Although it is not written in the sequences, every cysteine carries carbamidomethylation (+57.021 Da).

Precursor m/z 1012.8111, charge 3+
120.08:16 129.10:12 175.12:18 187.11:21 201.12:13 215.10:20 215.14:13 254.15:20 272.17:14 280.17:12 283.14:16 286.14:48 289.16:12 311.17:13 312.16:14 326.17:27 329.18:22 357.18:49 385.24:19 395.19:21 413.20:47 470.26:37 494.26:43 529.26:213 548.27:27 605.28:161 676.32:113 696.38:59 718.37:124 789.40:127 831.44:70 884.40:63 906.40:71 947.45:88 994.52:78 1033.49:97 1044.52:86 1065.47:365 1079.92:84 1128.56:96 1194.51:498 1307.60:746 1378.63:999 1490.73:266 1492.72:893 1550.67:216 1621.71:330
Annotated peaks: y1 +R 175.12, y2 +N 289.16, y4 +QM 548.27, y5 +G 605.28, y6 +L 718.37, y7 +L 831.44, y14 1550.67, y15 +A 1621.71, b2 +DV 215.10, b3 +A 286.14, b4 +A 357.18, b5 +L 470.26, a2 187.11, a4 329.18
Suggested sequence: DVAALTDGMSDILLASNSDNSDLLGQMNR (90%)
Mods: none | Chemical formula: C123H206N36O49S2 | Error: -2.0 ppm | Explained intensity: 18% | Bond coverage: 12 of 28 | Species: Toxoplasma gondii | Neutral mass: 3035.411 Da

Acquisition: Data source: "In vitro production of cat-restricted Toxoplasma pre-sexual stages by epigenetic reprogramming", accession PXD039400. Species listed for the study: Homo sapiens and Toxoplasma gondii RH. Conditions of this sample: strain: RH AP2XII-1 mAID / AP2XI-2 mAID; material: infected human foreskin fibroblast cells; genotype: AP2XII-1 and AP2XI-2 conditional double knockdown (auxin-inducible degron); treatment: indole-3-acetic acid (AP2 depletion); time: 48 h; medium: DMEM with 10% fetal bovine serum. The digestion used trypsin. The spectra were recorded on Q Exactive HF.